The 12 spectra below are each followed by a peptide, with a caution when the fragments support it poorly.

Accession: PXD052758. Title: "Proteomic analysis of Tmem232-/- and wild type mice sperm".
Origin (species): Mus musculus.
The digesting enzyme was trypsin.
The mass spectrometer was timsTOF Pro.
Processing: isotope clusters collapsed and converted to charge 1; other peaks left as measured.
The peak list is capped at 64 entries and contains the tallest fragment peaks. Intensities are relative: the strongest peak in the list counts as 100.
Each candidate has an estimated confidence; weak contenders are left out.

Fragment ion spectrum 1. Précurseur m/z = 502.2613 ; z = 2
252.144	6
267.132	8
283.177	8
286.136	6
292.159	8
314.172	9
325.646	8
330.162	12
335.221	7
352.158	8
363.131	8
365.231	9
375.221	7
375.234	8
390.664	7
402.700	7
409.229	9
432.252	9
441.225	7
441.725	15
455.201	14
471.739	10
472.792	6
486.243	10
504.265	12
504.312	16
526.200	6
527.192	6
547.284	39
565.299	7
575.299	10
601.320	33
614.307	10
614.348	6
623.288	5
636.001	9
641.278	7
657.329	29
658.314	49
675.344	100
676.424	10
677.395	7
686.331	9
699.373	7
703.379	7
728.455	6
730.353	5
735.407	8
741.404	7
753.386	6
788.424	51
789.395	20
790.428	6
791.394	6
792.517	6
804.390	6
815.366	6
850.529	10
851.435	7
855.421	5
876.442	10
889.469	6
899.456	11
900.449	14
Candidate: NTLQDEKR
Conf.: 0.90
Explained peaks:
432.252  y3+
547.284  y4+
657.329  y5-H2O+
658.314  y5-NH3+
675.344  y5+
788.424  y6+
889.469  y7+

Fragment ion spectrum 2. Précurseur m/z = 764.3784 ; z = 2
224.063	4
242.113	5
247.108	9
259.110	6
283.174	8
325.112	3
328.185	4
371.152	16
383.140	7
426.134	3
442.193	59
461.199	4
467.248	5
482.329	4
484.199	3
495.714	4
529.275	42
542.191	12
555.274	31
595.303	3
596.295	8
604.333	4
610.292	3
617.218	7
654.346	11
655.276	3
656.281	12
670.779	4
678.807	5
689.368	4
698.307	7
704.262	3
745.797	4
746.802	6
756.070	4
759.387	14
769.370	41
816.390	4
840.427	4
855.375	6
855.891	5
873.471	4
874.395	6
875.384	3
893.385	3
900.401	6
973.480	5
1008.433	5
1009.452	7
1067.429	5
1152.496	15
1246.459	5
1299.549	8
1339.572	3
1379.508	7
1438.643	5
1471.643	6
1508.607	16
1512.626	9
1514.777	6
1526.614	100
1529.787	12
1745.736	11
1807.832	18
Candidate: no confident match

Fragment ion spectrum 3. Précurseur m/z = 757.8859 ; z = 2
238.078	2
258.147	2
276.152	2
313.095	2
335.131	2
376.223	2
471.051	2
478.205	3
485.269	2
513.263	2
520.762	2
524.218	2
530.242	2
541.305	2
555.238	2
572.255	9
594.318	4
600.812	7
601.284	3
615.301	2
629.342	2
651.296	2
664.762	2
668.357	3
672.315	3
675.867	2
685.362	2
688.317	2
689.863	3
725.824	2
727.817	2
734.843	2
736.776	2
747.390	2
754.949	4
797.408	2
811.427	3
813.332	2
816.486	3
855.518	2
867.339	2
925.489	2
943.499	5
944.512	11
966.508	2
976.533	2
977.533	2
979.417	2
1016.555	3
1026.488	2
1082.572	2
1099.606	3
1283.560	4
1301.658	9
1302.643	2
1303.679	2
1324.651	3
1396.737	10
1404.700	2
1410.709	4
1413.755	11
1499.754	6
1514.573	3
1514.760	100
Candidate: NVDKDPVKEDVEK
Conf.: 0.75
Explained peaks:
258.147  y2-H2O+
276.152  y2+
513.263  b9++
520.762  y9-H2O++
555.238  b5-NH3+
572.255  b5+
601.284  y5-H2O+
651.296  b6-H2O+
747.390  y6+
925.489  y8-H2O+
943.499  y8+
1301.658  y11+
1514.760  precursor+

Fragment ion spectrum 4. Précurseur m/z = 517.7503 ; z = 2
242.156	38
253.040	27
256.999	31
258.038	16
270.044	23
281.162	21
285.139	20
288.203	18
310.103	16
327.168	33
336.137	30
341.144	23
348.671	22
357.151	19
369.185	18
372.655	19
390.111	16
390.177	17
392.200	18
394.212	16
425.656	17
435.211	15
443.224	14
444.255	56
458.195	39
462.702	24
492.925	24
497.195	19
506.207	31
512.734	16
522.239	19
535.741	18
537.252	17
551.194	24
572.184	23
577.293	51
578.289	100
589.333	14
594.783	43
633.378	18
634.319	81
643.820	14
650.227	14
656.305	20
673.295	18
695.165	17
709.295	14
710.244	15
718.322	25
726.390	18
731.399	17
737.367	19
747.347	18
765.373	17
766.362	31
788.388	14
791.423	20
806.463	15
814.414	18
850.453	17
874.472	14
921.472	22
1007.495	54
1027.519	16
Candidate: unassigned

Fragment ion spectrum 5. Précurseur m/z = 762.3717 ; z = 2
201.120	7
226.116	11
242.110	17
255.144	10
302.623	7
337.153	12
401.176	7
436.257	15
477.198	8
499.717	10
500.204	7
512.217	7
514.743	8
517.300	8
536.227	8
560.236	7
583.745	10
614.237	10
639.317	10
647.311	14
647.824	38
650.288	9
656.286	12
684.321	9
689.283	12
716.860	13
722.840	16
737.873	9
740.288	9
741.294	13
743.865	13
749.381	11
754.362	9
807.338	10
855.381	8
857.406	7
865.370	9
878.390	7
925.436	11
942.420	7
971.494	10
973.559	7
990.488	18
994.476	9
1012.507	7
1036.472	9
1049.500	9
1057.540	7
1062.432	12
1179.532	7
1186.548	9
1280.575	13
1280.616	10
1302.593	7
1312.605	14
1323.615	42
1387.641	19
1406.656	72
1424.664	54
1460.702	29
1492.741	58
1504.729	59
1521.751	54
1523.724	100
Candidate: unassigned

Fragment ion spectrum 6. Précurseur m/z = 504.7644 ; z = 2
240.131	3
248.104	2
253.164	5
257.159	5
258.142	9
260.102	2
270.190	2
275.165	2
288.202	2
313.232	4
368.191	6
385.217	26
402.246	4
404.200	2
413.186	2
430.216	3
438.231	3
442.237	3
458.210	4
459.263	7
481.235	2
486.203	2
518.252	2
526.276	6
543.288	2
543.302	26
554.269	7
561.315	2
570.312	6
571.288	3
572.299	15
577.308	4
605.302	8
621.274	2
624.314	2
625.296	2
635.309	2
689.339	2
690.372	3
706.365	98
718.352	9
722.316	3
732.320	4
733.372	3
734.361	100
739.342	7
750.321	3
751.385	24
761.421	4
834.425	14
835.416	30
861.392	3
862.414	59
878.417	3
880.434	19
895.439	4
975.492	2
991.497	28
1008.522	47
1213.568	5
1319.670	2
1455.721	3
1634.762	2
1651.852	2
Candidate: IRDWYQK
Conf.: 0.95
Explained peaks:
253.164  b2-NH3+
257.159  y2-H2O+
258.142  y2-NH3+
270.190  b2+
275.165  y2+
368.191  b3-NH3+
385.217  b3+
438.231  y3+
458.210  internal RDW
543.302  a4+
554.269  b4-NH3+
571.288  b4+
621.274  internal RDWY
624.314  y4+
706.365  a5+
722.316  y5-NH3+
734.361  b5+
739.342  y5+
834.425  a6+
862.414  b6+
878.417  y6-NH3+
895.439  y6+
1008.522  precursor+

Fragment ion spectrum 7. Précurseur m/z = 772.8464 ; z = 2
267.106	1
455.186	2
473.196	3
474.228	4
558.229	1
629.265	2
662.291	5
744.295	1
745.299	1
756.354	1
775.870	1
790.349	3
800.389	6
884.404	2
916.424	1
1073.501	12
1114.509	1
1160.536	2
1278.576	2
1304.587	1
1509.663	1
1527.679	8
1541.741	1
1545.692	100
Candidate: no reliable match

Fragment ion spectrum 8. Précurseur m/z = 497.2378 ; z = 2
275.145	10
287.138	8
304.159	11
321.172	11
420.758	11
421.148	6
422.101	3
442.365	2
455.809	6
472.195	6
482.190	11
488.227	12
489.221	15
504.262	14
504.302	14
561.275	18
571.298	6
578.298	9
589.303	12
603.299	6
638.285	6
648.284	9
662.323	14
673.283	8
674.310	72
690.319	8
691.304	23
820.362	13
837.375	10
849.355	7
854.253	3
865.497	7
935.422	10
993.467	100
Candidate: RYPSGEER
Conf.: 0.80
Explained peaks:
287.138  y2-NH3+
304.159  y2+
488.227  precursor-H2O++
504.262  b4+
561.275  b5+
662.323  a6+
673.283  b6-NH3+
674.310  y6+
690.319  b6+
820.362  y7-NH3+
837.375  y7+
993.467  precursor+

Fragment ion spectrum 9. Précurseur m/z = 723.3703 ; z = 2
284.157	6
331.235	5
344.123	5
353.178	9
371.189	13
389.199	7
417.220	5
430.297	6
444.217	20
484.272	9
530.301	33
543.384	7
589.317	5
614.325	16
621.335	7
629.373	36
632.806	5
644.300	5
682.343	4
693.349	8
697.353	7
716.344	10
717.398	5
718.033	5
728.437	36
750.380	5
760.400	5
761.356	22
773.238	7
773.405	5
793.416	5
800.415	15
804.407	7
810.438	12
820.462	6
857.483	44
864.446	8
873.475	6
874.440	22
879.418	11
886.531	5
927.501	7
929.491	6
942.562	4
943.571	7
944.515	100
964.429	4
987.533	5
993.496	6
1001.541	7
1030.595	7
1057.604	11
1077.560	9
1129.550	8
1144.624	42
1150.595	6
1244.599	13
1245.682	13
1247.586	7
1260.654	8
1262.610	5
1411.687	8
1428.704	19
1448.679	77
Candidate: WDDSGNDIIVLAK
Conf.: 0.80
Explained peaks:
331.235  y3+
430.297  y4+
543.384  y5+
773.238  b7-NH3+
942.562  y9+
1144.624  y11+

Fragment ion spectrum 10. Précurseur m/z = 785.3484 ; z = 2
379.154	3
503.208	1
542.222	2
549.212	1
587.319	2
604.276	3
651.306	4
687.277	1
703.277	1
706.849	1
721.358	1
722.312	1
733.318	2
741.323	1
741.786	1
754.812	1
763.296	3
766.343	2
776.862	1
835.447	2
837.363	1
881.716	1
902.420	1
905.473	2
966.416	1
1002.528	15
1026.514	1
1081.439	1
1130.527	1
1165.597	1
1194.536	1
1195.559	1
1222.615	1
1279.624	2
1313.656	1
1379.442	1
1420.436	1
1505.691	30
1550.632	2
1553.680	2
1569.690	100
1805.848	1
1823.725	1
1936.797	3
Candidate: unknown

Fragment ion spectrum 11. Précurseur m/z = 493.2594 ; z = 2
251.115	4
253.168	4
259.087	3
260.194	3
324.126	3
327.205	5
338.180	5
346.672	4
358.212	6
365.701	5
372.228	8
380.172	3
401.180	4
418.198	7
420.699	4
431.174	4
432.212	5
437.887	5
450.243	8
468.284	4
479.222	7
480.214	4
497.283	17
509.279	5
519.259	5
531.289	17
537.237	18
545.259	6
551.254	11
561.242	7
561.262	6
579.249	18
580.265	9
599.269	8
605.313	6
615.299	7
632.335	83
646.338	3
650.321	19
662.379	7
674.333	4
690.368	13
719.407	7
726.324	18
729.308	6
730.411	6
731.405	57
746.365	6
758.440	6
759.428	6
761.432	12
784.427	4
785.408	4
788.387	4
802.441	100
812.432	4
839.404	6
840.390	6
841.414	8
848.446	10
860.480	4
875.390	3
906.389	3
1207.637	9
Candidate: HEGPSAFLK
Conf.: 0.80
Explained peaks:
260.194  y2+
324.126  b3+
551.254  a6+
561.242  b6-H2O+
579.249  b6+
662.379  y6+
719.407  y7+
726.324  b7+
839.404  b8+
848.446  y8+

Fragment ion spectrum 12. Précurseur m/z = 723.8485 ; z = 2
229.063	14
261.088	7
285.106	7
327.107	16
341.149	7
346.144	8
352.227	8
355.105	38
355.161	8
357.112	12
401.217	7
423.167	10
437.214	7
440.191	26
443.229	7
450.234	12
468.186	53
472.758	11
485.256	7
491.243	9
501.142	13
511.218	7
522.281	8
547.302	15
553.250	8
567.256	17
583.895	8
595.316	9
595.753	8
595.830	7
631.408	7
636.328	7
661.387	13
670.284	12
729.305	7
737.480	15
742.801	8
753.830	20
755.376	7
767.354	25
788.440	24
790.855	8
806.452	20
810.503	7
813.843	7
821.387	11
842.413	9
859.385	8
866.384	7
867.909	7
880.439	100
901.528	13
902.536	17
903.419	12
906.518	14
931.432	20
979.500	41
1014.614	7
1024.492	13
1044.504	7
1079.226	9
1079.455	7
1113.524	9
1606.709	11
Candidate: unknown